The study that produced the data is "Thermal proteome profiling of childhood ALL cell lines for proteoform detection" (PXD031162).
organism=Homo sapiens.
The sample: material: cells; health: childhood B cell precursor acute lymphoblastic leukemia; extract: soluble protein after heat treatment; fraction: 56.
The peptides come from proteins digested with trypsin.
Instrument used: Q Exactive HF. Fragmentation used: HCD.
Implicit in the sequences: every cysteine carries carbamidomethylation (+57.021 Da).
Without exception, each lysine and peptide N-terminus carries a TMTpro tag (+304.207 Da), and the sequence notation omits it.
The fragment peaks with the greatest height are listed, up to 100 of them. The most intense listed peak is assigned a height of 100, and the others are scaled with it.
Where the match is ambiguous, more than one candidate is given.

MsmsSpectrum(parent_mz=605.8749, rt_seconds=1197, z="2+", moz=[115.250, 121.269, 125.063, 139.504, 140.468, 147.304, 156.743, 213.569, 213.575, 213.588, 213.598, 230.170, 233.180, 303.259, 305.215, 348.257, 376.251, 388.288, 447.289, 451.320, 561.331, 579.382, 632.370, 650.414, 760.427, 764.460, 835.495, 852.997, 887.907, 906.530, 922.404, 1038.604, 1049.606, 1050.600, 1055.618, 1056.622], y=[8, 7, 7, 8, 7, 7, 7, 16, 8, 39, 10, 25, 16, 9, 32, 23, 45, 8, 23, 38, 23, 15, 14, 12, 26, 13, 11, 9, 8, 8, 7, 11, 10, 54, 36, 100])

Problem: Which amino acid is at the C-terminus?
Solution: Lysine, symbol K.

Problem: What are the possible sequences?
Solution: {"AANAAGK": "98%"}

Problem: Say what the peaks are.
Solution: intact tag at 305.22, a1 at 348.26, b1 at 376.25, b2 at 447.29, y1 at 451.32, b3 at 561.33, y3 at 579.38, b4 at 632.37, y4 at 650.41, b6 at 760.43, y5 at 764.46, y6 at 835.50

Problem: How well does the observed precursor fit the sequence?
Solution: Since the calculated m/z is 605.8736, the error works out to +2.1 ppm.

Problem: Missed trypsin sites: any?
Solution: Zero missed sites.